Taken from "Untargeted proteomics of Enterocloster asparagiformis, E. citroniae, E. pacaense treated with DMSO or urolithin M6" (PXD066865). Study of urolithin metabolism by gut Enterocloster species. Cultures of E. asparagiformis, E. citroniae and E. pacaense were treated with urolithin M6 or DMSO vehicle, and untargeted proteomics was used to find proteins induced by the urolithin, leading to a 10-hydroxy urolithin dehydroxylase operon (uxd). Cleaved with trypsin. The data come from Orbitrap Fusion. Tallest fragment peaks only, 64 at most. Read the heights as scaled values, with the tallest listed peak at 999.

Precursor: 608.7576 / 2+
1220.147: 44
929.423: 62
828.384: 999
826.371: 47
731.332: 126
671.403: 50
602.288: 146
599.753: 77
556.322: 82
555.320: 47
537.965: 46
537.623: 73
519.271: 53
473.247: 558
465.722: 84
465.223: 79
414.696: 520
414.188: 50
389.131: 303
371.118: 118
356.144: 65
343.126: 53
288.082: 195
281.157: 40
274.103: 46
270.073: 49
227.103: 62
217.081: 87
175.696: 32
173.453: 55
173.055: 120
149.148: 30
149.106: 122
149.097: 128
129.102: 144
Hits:
1) DGDTPEEPGGSR	0.99
PTMs: none
Formula: C47H73N15O23
Monoisotopic mass: 1215.5004 Da
Precursor mass error: +0.2 ppm
Bond coverage: 6 of 11
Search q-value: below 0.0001
Measured neutral mass: 1215.501 Da
Fragment assignments: y8+ (828.38), y5+ (473.25), y8++ (414.70), b4+ (389.13), b3+ (288.08), y6+ (602.29), y7+ (731.33), b2+ (173.06), b4-H2O+ (371.12), int(DT) (217.08), y9++ M+1 (465.72), y9++ (465.22), prec-H2O++ (599.75), int(PEE) (356.14), y9+ (929.42), int(PE) (227.10), b3-H2O+ (270.07), int(GDT) (274.10)